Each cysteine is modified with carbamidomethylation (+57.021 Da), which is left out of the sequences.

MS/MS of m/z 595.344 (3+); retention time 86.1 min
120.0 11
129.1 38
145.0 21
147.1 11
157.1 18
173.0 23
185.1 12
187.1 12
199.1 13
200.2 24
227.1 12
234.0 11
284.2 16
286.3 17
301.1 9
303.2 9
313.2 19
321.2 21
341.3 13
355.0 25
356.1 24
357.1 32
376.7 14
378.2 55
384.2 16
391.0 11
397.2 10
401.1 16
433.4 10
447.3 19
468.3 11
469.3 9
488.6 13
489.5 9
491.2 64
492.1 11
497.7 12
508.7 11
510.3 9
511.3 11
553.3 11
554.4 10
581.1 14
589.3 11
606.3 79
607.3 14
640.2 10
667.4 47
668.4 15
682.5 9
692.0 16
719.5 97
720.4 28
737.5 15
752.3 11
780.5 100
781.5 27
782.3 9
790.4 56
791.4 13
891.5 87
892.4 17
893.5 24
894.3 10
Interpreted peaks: {"b_8+": 780.5, "y_7+": 719.5, "y_9+": 891.5, "y_6+": 606.3, "y_5+": 491.2, "y_8+": 790.4, "y_4+": 378.2, "b_7+": 667.4, "y_1-H2O+": 129.1, "y_7+ iso1": 720.4, "b_8+ iso1": 781.5, "b_2+": 200.2, "b_9+": 893.5, "y_3+": 321.2, "b_3+": 313.2, "b_9++": 447.3, "y_9+ iso1": 892.4, "b_7+ iso1": 668.4, "y_6+ iso1": 607.3, "y_8+ iso1": 791.4, "y_1+": 147.1, "y_5+ iso1": 492.1, "b_8++": 391.0, "y_2+": 234.0, "y_3-H2O+": 303.2}
Possible sequences:
#1 AKIAPEGLITALDIGSSK, probability 0.99
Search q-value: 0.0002; Observed mass: 1783.010 Da; Order not fixed by the main ion series: A1-K2, A4-G7

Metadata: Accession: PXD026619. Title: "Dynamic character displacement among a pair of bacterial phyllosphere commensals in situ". Species in the dataset: Rhizobium sp. Leaf68 and Sphingomonas sp. Leaf257. The peptides come from proteins digested with trypsin. Acquisition: HCD on Orbitrap Fusion. Fragment m/z values are accurate only to about 0.5.